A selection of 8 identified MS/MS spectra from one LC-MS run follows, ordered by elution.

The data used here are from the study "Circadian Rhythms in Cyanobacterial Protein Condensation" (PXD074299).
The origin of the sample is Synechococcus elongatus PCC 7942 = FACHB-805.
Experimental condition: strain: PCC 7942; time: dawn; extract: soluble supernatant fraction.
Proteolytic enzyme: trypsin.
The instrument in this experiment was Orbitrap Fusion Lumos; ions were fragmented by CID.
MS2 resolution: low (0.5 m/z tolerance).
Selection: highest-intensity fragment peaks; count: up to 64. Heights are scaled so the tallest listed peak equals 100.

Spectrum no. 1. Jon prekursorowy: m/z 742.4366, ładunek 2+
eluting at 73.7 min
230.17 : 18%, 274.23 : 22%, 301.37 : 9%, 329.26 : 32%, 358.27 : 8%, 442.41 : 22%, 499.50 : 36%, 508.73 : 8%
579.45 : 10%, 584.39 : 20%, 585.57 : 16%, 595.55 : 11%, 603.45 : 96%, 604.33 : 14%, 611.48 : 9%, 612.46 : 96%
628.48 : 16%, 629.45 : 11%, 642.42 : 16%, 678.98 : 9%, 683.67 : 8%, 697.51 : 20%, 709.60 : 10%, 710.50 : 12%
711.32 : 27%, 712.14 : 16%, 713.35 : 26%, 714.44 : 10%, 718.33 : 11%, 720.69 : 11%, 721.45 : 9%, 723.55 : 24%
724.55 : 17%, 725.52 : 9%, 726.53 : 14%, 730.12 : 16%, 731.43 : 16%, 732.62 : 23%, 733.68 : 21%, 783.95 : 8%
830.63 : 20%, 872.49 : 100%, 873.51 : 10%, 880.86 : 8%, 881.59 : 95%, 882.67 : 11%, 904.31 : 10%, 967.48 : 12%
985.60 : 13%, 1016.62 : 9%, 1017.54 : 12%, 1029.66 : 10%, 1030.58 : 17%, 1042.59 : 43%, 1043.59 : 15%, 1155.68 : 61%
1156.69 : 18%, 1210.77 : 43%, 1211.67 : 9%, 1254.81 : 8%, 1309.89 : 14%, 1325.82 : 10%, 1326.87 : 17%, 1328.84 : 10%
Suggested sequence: (+229.16)-VIGLPGDTVEVR [almost certain]
Formula: C63[13C]4H115N16[15N]O20
Monoisotopic mass: 1482.8609 Da
Share of listed intensity explained: 59%
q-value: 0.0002
Residues whose order the peaks leave open: T8-E10
What each peak is:
230.17 : 18% <?>, 274.23 : 22% <y2>, 301.37 : 9% <a1>, 329.26 : 32% <b1>, 358.27 : 8% <?>, 442.41 : 22% <b2>, 499.50 : 36% <b3>, 508.73 : 8% <?>
579.45 : 10% <?>, 584.39 : 20% <a4>, 585.57 : 16% <?>, 595.55 : 11% <?>, 603.45 : 96% <y5>, 604.33 : 14% <y5 13C>, 611.48 : 9% <?>, 612.46 : 96% <b4>
628.48 : 16% <?>, 629.45 : 11% <?>, 642.42 : 16% <?>, 678.98 : 9% <?>, 683.67 : 8% <?>, 697.51 : 20% <?>, 709.60 : 10% <b5>, 710.50 : 12% <?>
711.32 : 27% <?>, 712.14 : 16% <?>, 713.35 : 26% <?>, 714.44 : 10% <?>, 718.33 : 11% <y6>, 720.69 : 11% <?>, 721.45 : 9% <?>, 723.55 : 24% <?>
724.55 : 17% <?>, 725.52 : 9% <?>, 726.53 : 14% <?>, 730.12 : 16% <?>, 731.43 : 16% <?>, 732.62 : 23% <?>, 733.68 : 21% <?>, 783.95 : 8% <?>
830.63 : 20% <?>, 872.49 : 100% <y8>, 873.51 : 10% <y8 13C>, 880.86 : 8% <?>, 881.59 : 95% <b7>, 882.67 : 11% <b7 13C>, 904.31 : 10% <?>, 967.48 : 12% <?>
985.60 : 13% <y9>, 1016.62 : 9% <?>, 1017.54 : 12% <?>, 1029.66 : 10% <?>, 1030.58 : 17% <?>, 1042.59 : 43% <y10>, 1043.59 : 15% <y10 13C>, 1155.68 : 61% <y11>
1156.69 : 18% <y11 13C>, 1210.77 : 43% <b10>, 1211.67 : 9% <b10 13C>, 1254.81 : 8% <?>, 1309.89 : 14% <b11>, 1325.82 : 10% <?>, 1326.87 : 17% <?>, 1328.84 : 10% <?>

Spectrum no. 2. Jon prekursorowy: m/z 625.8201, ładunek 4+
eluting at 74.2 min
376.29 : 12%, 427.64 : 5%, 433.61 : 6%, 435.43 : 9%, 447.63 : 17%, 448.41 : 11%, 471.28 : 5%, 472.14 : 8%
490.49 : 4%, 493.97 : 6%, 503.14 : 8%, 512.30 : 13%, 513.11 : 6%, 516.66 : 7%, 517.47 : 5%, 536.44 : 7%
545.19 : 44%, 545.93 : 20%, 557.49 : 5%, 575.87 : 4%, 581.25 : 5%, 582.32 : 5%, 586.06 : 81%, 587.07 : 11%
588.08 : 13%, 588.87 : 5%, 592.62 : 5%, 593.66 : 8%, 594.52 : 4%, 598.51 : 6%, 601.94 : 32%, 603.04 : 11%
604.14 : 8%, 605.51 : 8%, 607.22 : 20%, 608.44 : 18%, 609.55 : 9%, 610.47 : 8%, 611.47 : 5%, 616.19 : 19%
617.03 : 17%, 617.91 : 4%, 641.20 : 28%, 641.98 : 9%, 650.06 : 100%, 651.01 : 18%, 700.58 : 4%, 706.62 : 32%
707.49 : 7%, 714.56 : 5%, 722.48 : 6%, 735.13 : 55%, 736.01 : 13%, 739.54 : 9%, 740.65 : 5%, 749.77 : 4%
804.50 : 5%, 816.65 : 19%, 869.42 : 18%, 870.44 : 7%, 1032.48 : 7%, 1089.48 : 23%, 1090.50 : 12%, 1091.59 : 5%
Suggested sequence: (+229.16)-ETFDM(+15.99)YGIQFEGHPNLK(+229.16) [almost certain]
Formula: C108[13C]8H172N24[15N]2O33S
Monoisotopic mass: 2499.2510 Da
Share of listed intensity explained: 50%
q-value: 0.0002
Residues whose order the peaks leave open: E1-F3, E11-H13, P14-L16
What each peak is:
376.29 : 12% <y1>, 427.64 : 5% <?>, 433.61 : 6% <?>, 435.43 : 9% <?>, 447.63 : 17% <?>, 448.41 : 11% <?>, 471.28 : 5% <?>, 472.14 : 8% <?>
490.49 : 4% <?>, 493.97 : 6% <?>, 503.14 : 8% <?>, 512.30 : 13% <y7++>, 513.11 : 6% <?>, 516.66 : 7% <?>, 517.47 : 5% <?>, 536.44 : 7% <?>
545.19 : 44% <?>, 545.93 : 20% <?>, 557.49 : 5% <?>, 575.87 : 4% <?>, 581.25 : 5% <?>, 582.32 : 5% <?>, 586.06 : 81% <y8++>, 587.07 : 11% <?>
588.08 : 13% <?>, 588.87 : 5% <?>, 592.62 : 5% <?>, 593.66 : 8% <?>, 594.52 : 4% <?>, 598.51 : 6% <?>, 601.94 : 32% <b8++>, 603.04 : 11% <?>
604.14 : 8% <?>, 605.51 : 8% <?>, 607.22 : 20% <b3>, 608.44 : 18% <?>, 609.55 : 9% <?>, 610.47 : 8% <?>, 611.47 : 5% <?>, 616.19 : 19% <?>
617.03 : 17% <?>, 617.91 : 4% <?>, 641.20 : 28% <?>, 641.98 : 9% <?>, 650.06 : 100% <y9++>, 651.01 : 18% <?>, 700.58 : 4% <y4>, 706.62 : 32% <y10++>
707.49 : 7% <?>, 714.56 : 5% <?>, 722.48 : 6% <b4>, 735.13 : 55% <y11++>, 736.01 : 13% <?>, 739.54 : 9% <b10++>, 740.65 : 5% <?>, 749.77 : 4% <?>
804.50 : 5% <?>, 816.65 : 19% <y12++>, 869.42 : 18% <b5>, 870.44 : 7% <b5 13C>, 1032.48 : 7% <b6>, 1089.48 : 23% <b7>, 1090.50 : 12% <b7 13C>, 1091.59 : 5% <?>

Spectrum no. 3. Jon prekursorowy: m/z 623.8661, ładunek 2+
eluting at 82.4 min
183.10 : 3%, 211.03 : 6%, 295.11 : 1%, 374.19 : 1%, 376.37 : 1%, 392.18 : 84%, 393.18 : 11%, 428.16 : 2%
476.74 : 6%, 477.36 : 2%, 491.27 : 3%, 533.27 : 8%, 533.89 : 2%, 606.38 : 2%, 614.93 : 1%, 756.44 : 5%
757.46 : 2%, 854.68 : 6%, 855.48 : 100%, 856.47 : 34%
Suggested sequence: (+229.16)-LVDAQVPLY [highly likely]
Formula: C56[13C]4H96N11[15N]O16
Monoisotopic mass: 1245.7172 Da
Share of listed intensity explained: 86%
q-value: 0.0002
Residues whose order the peaks leave open: L1-Q5, L8-Y9
What each peak is:
183.10 : 3% <?>, 211.03 : 6% <?>, 295.11 : 1% <y2>, 374.19 : 1% <y3-H2O>, 376.37 : 1% <?>, 392.18 : 84% <y3>, 393.18 : 11% <y3 13C>, 428.16 : 2% <?>
476.74 : 6% <?>, 477.36 : 2% <?>, 491.27 : 3% <y4>, 533.27 : 8% <?>, 533.89 : 2% <?>, 606.38 : 2% <?>, 614.93 : 1% <?>, 756.44 : 5% <b5>
757.46 : 2% <b5 13C>, 854.68 : 6% <?>, 855.48 : 100% <b6>, 856.47 : 34% <b6 13C>

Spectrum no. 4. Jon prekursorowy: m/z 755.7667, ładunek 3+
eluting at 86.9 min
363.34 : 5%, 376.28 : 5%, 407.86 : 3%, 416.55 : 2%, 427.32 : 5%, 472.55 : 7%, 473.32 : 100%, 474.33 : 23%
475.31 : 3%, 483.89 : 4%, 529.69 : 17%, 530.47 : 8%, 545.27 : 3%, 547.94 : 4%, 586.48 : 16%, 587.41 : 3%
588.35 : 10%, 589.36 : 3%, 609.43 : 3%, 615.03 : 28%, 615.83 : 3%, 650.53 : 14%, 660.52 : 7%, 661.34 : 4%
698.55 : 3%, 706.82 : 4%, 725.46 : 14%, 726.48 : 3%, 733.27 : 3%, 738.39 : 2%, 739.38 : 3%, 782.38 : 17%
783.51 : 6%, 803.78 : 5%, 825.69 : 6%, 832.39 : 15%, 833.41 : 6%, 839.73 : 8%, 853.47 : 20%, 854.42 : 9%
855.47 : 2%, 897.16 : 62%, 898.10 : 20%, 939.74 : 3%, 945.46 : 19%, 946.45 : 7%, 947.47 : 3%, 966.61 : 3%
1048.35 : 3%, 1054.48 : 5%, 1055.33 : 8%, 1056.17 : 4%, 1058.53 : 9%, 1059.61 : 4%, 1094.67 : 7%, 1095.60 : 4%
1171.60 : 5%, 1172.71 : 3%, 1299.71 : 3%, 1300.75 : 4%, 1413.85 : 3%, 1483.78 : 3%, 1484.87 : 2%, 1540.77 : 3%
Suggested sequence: (+229.16)-SVEDTAILLGAIAGHDPK(+229.16) [almost certain]
Formula: C95[13C]8H171N23[15N]2O31
Monoisotopic mass: 2264.2782 Da
Share of listed intensity explained: 74%
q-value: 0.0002
Residues whose order the peaks leave open: S1-E3, D4-A6
What each peak is:
363.34 : 5% <y4++>, 376.28 : 5% <y1>, 407.86 : 3% <?>, 416.55 : 2% <?>, 427.32 : 5% <y6++>, 472.55 : 7% <?>, 473.32 : 100% <y2>, 474.33 : 23% <y2 13C>
475.31 : 3% <?>, 483.89 : 4% <y7++>, 529.69 : 17% <?>, 530.47 : 8% <?>, 545.27 : 3% <b3>, 547.94 : 4% <y9++>, 586.48 : 16% <b9++>, 587.41 : 3% <?>
588.35 : 10% <y3>, 589.36 : 3% <y3 13C>, 609.43 : 3% <?>, 615.03 : 28% <b10++>, 615.83 : 3% <?>, 650.53 : 14% <b11++ or y17+++>, 660.52 : 7% <?>, 661.34 : 4% <?>
698.55 : 3% <?>, 706.82 : 4% <?>, 725.46 : 14% <y4>, 726.48 : 3% <y4 13C>, 733.27 : 3% <?>, 738.39 : 2% <?>, 739.38 : 3% <?>, 782.38 : 17% <y5>
783.51 : 6% <y5 13C>, 803.78 : 5% <?>, 825.69 : 6% <?>, 832.39 : 15% <b6>, 833.41 : 6% <b6 13C>, 839.73 : 8% <b15++>, 853.47 : 20% <y6>, 854.42 : 9% <y6 13C>
855.47 : 2% <?>, 897.16 : 62% <b16++>, 898.10 : 20% <?>, 939.74 : 3% <?>, 945.46 : 19% <b7 or b17++>, 946.45 : 7% <?>, 947.47 : 3% <?>, 966.61 : 3% <?>
1048.35 : 3% <?>, 1054.48 : 5% <?>, 1055.33 : 8% <?>, 1056.17 : 4% <?>, 1058.53 : 9% <b8>, 1059.61 : 4% <b8 13C>, 1094.67 : 7% <y9>, 1095.60 : 4% <y9 13C>
1171.60 : 5% <b9>, 1172.71 : 3% <b9 13C>, 1299.71 : 3% <b11>, 1300.75 : 4% <?>, 1413.85 : 3% <?>, 1483.78 : 3% <b13>, 1484.87 : 2% <b13 13C>, 1540.77 : 3% <b14>

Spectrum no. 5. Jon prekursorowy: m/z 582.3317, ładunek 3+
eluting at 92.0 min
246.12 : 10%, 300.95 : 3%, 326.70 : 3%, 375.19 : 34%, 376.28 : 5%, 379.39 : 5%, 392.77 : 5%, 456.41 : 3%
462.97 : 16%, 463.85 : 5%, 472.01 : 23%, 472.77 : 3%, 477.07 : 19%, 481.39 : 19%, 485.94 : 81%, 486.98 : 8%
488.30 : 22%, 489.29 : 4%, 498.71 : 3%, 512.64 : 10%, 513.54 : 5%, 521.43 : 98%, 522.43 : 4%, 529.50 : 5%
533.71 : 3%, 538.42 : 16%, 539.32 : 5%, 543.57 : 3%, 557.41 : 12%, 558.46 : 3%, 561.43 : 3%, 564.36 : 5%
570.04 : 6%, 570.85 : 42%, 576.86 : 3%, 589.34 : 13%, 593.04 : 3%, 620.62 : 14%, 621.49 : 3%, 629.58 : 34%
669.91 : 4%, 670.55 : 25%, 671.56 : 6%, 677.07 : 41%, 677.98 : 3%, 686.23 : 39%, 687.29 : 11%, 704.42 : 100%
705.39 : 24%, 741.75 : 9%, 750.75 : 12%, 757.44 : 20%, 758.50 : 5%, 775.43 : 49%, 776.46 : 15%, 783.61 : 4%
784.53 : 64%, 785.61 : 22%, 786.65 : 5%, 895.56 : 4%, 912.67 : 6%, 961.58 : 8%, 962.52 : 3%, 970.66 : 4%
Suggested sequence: (+229.16)-LLTLNWADTLEAR [almost certain]
Formula: C76[13C]4H130N19[15N]O23
Monoisotopic mass: 1743.9722 Da
Share of listed intensity explained: 79%
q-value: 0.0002
Residues whose order the peaks leave open: L1-L2, A12-R13
What each peak is:
246.12 : 10% <y2>, 300.95 : 3% <?>, 326.70 : 3% <?>, 375.19 : 34% <y3>, 376.28 : 5% <y3 13C>, 379.39 : 5% <?>, 392.77 : 5% <?>, 456.41 : 3% <b2>
462.97 : 16% <?>, 463.85 : 5% <?>, 472.01 : 23% <?>, 472.77 : 3% <?>, 477.07 : 19% <b6-H2O++>, 481.39 : 19% <y8++>, 485.94 : 81% <b6++>, 486.98 : 8% <?>
488.30 : 22% <y4>, 489.29 : 4% <y4 13C>, 498.71 : 3% <?>, 512.64 : 10% <?>, 513.54 : 5% <?>, 521.43 : 98% <b7++>, 522.43 : 4% <?>, 529.50 : 5% <?>
533.71 : 3% <?>, 538.42 : 16% <y9++>, 539.32 : 5% <?>, 543.57 : 3% <?>, 557.41 : 12% <b3>, 558.46 : 3% <b3 13C>, 561.43 : 3% <?>, 564.36 : 5% <?>
570.04 : 6% <?>, 570.85 : 42% <?>, 576.86 : 3% <?>, 589.34 : 13% <y5>, 593.04 : 3% <?>, 620.62 : 14% <b9-H2O++>, 621.49 : 3% <?>, 629.58 : 34% <b9++>
669.91 : 4% <?>, 670.55 : 25% <b4>, 671.56 : 6% <b4 13C>, 677.07 : 41% <b10-H2O++>, 677.98 : 3% <?>, 686.23 : 39% <b10++>, 687.29 : 11% <?>, 704.42 : 100% <y6>
705.39 : 24% <y6 13C>, 741.75 : 9% <?>, 750.75 : 12% <b11++>, 757.44 : 20% <y7-H2O>, 758.50 : 5% <y7-H2O 13C>, 775.43 : 49% <y7>, 776.46 : 15% <y7 13C>, 783.61 : 4% <?>
784.53 : 64% <b5>, 785.61 : 22% <b5 13C>, 786.65 : 5% <?>, 895.56 : 4% <?>, 912.67 : 6% <?>, 961.58 : 8% <y8>, 962.52 : 3% <y8 13C>, 970.66 : 4% <b6>

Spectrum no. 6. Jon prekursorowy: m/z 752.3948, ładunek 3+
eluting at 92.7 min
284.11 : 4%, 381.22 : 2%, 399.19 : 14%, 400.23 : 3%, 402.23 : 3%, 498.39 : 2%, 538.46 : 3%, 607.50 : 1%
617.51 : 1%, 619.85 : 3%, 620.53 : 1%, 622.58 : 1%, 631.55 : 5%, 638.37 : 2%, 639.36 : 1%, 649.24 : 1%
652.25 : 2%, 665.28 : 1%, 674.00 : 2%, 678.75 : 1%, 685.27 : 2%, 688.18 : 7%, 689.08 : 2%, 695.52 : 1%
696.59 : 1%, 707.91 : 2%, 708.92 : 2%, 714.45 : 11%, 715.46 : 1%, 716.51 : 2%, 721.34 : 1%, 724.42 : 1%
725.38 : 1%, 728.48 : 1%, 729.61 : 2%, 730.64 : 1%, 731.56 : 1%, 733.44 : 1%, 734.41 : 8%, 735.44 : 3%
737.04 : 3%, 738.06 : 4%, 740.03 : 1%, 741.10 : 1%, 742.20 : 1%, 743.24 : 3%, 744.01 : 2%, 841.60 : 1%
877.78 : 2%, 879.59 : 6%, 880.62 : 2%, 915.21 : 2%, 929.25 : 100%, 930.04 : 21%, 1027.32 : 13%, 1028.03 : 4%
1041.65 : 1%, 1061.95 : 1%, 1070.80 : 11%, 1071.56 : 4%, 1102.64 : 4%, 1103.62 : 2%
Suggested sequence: (+229.16)-FVEEFGHWLQPSAVPVSP [highly likely]
Formula: C105[13C]4H156N23[15N]O28
Monoisotopic mass: 2254.1625 Da
Share of listed intensity explained: 58%
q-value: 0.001
Residues whose order the peaks leave open: F1-E4, F5-H7, L9-A13, P15-V16
What each peak is:
284.11 : 4% <y3-H2O>, 381.22 : 2% <?>, 399.19 : 14% <y4>, 400.23 : 3% <y4 13C>, 402.23 : 3% <?>, 498.39 : 2% <?>, 538.46 : 3% <b7++>, 607.50 : 1% <?>
617.51 : 1% <?>, 619.85 : 3% <?>, 620.53 : 1% <?>, 622.58 : 1% <?>, 631.55 : 5% <b8++>, 638.37 : 2% <y7-H2O>, 639.36 : 1% <?>, 649.24 : 1% <?>
652.25 : 2% <?>, 665.28 : 1% <?>, 674.00 : 2% <?>, 678.75 : 1% <?>, 685.27 : 2% <?>, 688.18 : 7% <?>, 689.08 : 2% <?>, 695.52 : 1% <?>
696.59 : 1% <?>, 707.91 : 2% <?>, 708.92 : 2% <?>, 714.45 : 11% <?>, 715.46 : 1% <?>, 716.51 : 2% <b4-H2O>, 721.34 : 1% <?>, 724.42 : 1% <?>
725.38 : 1% <?>, 728.48 : 1% <?>, 729.61 : 2% <?>, 730.64 : 1% <?>, 731.56 : 1% <?>, 733.44 : 1% <?>, 734.41 : 8% <b4>, 735.44 : 3% <?>
737.04 : 3% <?>, 738.06 : 4% <?>, 740.03 : 1% <?>, 741.10 : 1% <?>, 742.20 : 1% <?>, 743.24 : 3% <?>, 744.01 : 2% <?>, 841.60 : 1% <?>
877.78 : 2% <?>, 879.59 : 6% <b13++>, 880.62 : 2% <?>, 915.21 : 2% <?>, 929.25 : 100% <b14++>, 930.04 : 21% <?>, 1027.32 : 13% <b16++>, 1028.03 : 4% <?>
1041.65 : 1% <?>, 1061.95 : 1% <?>, 1070.80 : 11% <b17++>, 1071.56 : 4% <?>, 1102.64 : 4% <?>, 1103.62 : 2% <?>

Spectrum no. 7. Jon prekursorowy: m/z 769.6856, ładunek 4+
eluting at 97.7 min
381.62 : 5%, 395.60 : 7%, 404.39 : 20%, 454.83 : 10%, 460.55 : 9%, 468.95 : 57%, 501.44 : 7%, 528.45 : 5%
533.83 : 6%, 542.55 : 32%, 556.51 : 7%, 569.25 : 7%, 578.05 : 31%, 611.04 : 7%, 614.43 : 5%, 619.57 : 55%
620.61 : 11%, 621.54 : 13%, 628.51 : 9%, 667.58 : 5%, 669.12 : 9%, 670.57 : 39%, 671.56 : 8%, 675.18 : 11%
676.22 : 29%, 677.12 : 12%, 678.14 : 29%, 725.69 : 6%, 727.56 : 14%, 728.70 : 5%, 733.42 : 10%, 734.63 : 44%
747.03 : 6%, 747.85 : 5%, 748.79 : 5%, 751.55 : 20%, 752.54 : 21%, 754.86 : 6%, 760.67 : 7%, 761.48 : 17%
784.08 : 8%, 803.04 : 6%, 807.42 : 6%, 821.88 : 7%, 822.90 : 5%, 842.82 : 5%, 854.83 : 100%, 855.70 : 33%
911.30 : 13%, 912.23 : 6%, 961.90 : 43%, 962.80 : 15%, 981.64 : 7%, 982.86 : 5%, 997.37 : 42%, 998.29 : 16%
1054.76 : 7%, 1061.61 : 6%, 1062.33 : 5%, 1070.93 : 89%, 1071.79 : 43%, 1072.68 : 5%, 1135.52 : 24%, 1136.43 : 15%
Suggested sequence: (+229.16)-IGGVNHEFATIPGVREDVLDILLNVR [almost certain]
Formula: C135[13C]4H228N37[15N]O40
Monoisotopic mass: 3074.7080 Da
Share of listed intensity explained: 51%
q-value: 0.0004
Residues whose order the peaks leave open: I1-V4, G13-D17, V18-D20, L23-R26
What each peak is:
381.62 : 5% <?>, 395.60 : 7% <?>, 404.39 : 20% <b6++>, 454.83 : 10% <?>, 460.55 : 9% <?>, 468.95 : 57% <b7++>, 501.44 : 7% <y4>, 528.45 : 5% <?>
533.83 : 6% <?>, 542.55 : 32% <b8++>, 556.51 : 7% <b4>, 569.25 : 7% <?>, 578.05 : 31% <b9++>, 611.04 : 7% <?>, 614.43 : 5% <y5>, 619.57 : 55% <?>
620.61 : 11% <?>, 621.54 : 13% <?>, 628.51 : 9% <b10++>, 667.58 : 5% <?>, 669.12 : 9% <?>, 670.57 : 39% <b5>, 671.56 : 8% <b5 13C>, 675.18 : 11% <?>
676.22 : 29% <?>, 677.12 : 12% <?>, 678.14 : 29% <?>, 725.69 : 6% <?>, 727.56 : 14% <y6>, 728.70 : 5% <y6 13C>, 733.42 : 10% <b12++>, 734.63 : 44% <?>
747.03 : 6% <?>, 747.85 : 5% <?>, 748.79 : 5% <?>, 751.55 : 20% <?>, 752.54 : 21% <?>, 754.86 : 6% <?>, 760.67 : 7% <?>, 761.48 : 17% <?>
784.08 : 8% <b20+++>, 803.04 : 6% <?>, 807.42 : 6% <b6>, 821.88 : 7% <?>, 822.90 : 5% <?>, 842.82 : 5% <?>, 854.83 : 100% <y15++>, 855.70 : 33% <?>
911.30 : 13% <y16++>, 912.23 : 6% <?>, 961.90 : 43% <y17++>, 962.80 : 15% <?>, 981.64 : 7% <?>, 982.86 : 5% <?>, 997.37 : 42% <y18++>, 998.29 : 16% <?>
1054.76 : 7% <y9>, 1061.61 : 6% <?>, 1062.33 : 5% <?>, 1070.93 : 89% <y19++>, 1071.79 : 43% <?>, 1072.68 : 5% <?>, 1135.52 : 24% <y20++>, 1136.43 : 15% <?>

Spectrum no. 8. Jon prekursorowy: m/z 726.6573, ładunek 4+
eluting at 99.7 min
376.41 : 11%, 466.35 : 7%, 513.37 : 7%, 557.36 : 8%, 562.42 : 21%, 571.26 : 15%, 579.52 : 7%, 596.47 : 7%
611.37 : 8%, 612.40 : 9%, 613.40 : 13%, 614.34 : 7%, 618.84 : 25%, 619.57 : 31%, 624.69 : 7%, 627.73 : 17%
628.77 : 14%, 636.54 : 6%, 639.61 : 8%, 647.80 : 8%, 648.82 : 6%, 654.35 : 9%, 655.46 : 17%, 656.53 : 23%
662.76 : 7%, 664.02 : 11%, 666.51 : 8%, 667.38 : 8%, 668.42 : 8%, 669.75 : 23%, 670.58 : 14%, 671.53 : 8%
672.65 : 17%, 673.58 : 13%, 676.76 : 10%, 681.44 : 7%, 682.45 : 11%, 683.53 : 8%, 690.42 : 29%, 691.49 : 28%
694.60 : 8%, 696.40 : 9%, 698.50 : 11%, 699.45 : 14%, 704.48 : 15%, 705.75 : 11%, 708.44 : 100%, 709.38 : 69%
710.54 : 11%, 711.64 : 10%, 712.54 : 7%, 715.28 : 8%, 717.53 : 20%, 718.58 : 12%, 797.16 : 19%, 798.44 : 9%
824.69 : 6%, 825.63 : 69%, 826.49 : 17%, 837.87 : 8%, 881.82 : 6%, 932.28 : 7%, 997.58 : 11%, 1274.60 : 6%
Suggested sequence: (+229.16)-PIAVGMIETLGFPAVVEAADAM(+15.99)VK(+229.16) [highly likely]
Formula: C126[13C]8H221N27[15N]2O37S2
Monoisotopic mass: 2902.5954 Da
Share of listed intensity explained: 12%
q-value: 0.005
Residues whose order the peaks leave open: P1-G5, I7-L10, F12-V23
What each peak is:
376.41 : 11% <y1>, 466.35 : 7% <?>, 513.37 : 7% <?>, 557.36 : 8% <?>, 562.42 : 21% <?>, 571.26 : 15% <?>, 579.52 : 7% <?>, 596.47 : 7% <?>
611.37 : 8% <?>, 612.40 : 9% <?>, 613.40 : 13% <?>, 614.34 : 7% <?>, 618.84 : 25% <?>, 619.57 : 31% <?>, 624.69 : 7% <?>, 627.73 : 17% <?>
628.77 : 14% <?>, 636.54 : 6% <?>, 639.61 : 8% <?>, 647.80 : 8% <?>, 648.82 : 6% <?>, 654.35 : 9% <?>, 655.46 : 17% <?>, 656.53 : 23% <?>
662.76 : 7% <?>, 664.02 : 11% <?>, 666.51 : 8% <?>, 667.38 : 8% <b5>, 668.42 : 8% <?>, 669.75 : 23% <?>, 670.58 : 14% <?>, 671.53 : 8% <?>
672.65 : 17% <?>, 673.58 : 13% <?>, 676.76 : 10% <?>, 681.44 : 7% <?>, 682.45 : 11% <?>, 683.53 : 8% <?>, 690.42 : 29% <?>, 691.49 : 28% <?>
694.60 : 8% <?>, 696.40 : 9% <?>, 698.50 : 11% <?>, 699.45 : 14% <?>, 704.48 : 15% <?>, 705.75 : 11% <?>, 708.44 : 100% <?>, 709.38 : 69% <?>
710.54 : 11% <?>, 711.64 : 10% <?>, 712.54 : 7% <?>, 715.28 : 8% <?>, 717.53 : 20% <?>, 718.58 : 12% <?>, 797.16 : 19% <y13++>, 798.44 : 9% <b6>
824.69 : 6% <?>, 825.63 : 69% <y14++>, 826.49 : 17% <?>, 837.87 : 8% <?>, 881.82 : 6% <?>, 932.28 : 7% <?>, 997.58 : 11% <?>, 1274.60 : 6% <?>